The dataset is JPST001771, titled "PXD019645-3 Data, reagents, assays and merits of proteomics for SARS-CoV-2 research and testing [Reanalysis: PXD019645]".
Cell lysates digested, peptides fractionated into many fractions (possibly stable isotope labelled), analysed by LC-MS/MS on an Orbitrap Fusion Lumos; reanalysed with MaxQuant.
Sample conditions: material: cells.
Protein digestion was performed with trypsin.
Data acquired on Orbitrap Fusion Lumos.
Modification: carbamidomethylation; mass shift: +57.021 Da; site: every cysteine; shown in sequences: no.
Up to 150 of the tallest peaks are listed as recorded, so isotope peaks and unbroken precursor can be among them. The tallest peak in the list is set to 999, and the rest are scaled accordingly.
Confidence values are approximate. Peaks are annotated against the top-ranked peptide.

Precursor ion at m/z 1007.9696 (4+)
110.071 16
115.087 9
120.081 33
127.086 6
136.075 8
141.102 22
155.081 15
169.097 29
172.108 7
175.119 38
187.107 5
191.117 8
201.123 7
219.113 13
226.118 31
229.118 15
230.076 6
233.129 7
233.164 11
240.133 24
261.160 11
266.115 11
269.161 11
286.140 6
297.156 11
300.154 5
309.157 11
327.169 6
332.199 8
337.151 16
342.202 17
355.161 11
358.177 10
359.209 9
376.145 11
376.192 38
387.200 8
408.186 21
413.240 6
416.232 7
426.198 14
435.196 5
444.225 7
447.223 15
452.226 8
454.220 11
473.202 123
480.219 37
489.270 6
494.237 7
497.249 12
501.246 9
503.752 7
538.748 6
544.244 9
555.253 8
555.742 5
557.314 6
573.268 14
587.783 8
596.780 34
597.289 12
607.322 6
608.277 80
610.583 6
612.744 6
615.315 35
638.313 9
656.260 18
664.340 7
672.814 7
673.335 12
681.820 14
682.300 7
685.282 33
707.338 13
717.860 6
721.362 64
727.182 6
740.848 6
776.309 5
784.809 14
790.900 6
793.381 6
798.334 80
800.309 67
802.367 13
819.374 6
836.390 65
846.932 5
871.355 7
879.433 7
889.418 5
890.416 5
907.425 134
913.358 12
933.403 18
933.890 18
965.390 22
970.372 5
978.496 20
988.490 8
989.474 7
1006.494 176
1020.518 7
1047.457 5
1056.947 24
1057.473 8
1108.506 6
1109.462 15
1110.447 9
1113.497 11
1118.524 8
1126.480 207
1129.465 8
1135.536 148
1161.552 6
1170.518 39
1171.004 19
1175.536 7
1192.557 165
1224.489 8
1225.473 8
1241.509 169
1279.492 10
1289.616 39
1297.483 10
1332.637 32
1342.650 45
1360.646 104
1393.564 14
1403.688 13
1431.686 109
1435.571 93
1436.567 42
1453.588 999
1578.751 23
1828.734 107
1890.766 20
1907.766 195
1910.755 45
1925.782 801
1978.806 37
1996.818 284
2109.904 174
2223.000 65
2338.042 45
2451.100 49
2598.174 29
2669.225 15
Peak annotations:
110.071  imm(H)
120.081  imm(F)
127.086  internal GP-CO
136.075  imm(Y)
141.102  internal PA-CO
155.081  internal GP
169.097  internal PA
175.119  y1+
191.117  internal AF-CO
201.123  internal ID-CO
219.113  internal AF
226.118  internal GPA
229.118  internal ID
230.076  b2+
233.164  internal FL-CO
240.133  internal PAA
261.160  internal FL
286.140  internal DAV
297.156  internal GPAA
300.154  internal IDA
332.199  internal AFL
342.202  internal LDI
355.161  internal EGPA
358.177  internal PPY
387.200  internal PAAF
413.240  internal DILA
447.223  internal AFLD
452.226  a4+
454.220  b8++
473.202  internal PPYD
480.219  b4+
489.270  internal FLDI
494.237  internal HQID
501.246  y3+
503.752  b9++
596.780  b11++
608.277  b5+
612.744  y9-NH3++
615.315  internal PAAFLD
656.260  internal PDDGRD
685.282  internal PPYDPD
707.338  b14-H2O++
721.362  b6+
784.809  y12++
798.334  y5+
836.390  b7+
879.433  a8+
889.418  b8-H2O+
890.416  b8-H2O+ isotope
907.425  b8+
913.358  y6+
988.490  b9-H2O+
989.474  b9-NH3+
1109.462  y8-NH3+
1126.480  y8+
1135.536  b10+
1175.536  b11-NH3+
1192.557  b11+
1224.489  y9-NH3+
1241.509  y9+
1289.616  b12+
1360.646  b13+
1403.688  a14+
1431.686  b14+
1435.571  y11-H2O+
1436.567  y11-H2O+ isotope
1453.588  y11+
1578.751  b15+
1828.734  y14+
1907.766  y15-H2O+
1925.782  y15+
1978.806  y16-H2O+
1996.818  y16+
2109.904  y17+
2223.000  y18+
2451.100  y20+
2598.174  y21+
2669.225  y22+
Leading candidate: DNLHQIDAVEGPAAFLDILAPPYDPDDGRDCHYYR [0.99]
Theoretical neutral mass: 4027.8435 Da
Mass error: +1.4 ppm
Bond coverage: 26 of 34
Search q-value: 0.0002
Neutral mass: 4027.849 Da
Order not shown by the fragments: D1-N2, L3-H4, L16-D17, P22-Y23, P25-D26, G28-R29, C31-H32